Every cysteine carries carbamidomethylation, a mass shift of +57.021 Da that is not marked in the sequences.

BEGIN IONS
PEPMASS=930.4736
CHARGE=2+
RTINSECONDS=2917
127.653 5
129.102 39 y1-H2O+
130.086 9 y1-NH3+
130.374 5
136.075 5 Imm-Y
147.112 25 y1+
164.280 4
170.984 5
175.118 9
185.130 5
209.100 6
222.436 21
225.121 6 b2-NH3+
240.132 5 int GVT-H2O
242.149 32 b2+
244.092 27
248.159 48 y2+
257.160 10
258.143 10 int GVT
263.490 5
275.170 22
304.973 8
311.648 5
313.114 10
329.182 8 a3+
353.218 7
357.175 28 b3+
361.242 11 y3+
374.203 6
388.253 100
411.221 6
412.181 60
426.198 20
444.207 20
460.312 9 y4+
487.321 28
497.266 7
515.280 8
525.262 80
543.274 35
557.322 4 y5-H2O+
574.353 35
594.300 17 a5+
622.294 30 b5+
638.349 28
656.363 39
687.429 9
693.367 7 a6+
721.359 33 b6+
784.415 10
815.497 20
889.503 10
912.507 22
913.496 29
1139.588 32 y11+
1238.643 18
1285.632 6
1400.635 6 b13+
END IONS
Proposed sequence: LQDQHVSYGGVTDVITK
P(correct): 99%
PTMs: none
Intensity explained: 33%
Bond coverage: 8 of 16
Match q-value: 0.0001
From protein: Solute carrier family 25 member 32 (Slc25a32, Q8BMG8)
Location: 252-268
Protein's organism: Mus musculus
Measured neutral mass: 1858.933 Da
Order not fixed by the main ion series: L1-Q2, Q4-H5, S7-D13

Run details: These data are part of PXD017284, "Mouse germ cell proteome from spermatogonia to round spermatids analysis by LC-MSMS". The biological source of the sample is Mus musculus. The sample: material: male germ cells; fraction: fraction 2. Enzyme used for proteolysis: trypsin. Spectra were recorded on Q Exactive HF using HCD fragmentation.